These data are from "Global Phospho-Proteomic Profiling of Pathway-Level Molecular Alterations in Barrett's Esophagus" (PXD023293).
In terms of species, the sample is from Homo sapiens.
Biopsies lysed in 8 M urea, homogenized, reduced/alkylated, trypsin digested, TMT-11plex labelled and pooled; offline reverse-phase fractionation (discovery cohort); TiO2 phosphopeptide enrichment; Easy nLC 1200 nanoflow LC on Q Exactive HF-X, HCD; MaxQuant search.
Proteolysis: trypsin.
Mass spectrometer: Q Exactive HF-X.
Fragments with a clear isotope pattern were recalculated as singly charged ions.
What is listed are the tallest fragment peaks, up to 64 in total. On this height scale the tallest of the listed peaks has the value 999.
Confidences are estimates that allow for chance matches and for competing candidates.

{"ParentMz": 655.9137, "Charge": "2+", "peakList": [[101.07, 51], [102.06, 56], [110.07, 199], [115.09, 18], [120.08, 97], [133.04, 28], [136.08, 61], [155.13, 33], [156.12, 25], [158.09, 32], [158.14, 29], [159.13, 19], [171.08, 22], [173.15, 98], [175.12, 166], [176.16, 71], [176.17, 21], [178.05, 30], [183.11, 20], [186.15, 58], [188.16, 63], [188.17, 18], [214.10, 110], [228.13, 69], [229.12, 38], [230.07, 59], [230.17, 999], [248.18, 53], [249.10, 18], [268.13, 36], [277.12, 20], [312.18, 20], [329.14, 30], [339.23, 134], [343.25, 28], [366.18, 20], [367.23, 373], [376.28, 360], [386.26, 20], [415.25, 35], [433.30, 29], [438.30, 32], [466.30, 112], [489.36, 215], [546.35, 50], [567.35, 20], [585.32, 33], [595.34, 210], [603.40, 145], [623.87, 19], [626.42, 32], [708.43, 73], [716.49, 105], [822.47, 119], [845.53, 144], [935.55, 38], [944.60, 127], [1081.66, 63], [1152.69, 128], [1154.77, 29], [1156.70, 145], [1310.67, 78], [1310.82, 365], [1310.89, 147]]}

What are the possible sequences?
[TMT6plex]-HVELNLK[TMT6plex], 99%

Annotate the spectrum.
102.06 is imm. E, 110.07 is imm. H, 230.17 is intact tag, 339.23 is a1, 367.23 is b1, 376.28 is y1, 438.30 is a2, 466.30 is b2, 489.36 is y2, 567.35 is a3, 595.34 is b3, 603.40 is y3, 708.43 is b4, 716.49 is y4, 822.47 is b5, 845.53 is y5, 935.55 is b6, 944.60 is y6, 1310.82 is precursor

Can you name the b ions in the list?
b1, b2, b3, b4, b5 and b6.

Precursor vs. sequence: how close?
Calculated m/z 655.9135 implies an error of +0.4 ppm.

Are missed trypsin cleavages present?
No missed cleavages.

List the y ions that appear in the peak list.
y1, y2, y3, y4, y5 and y6.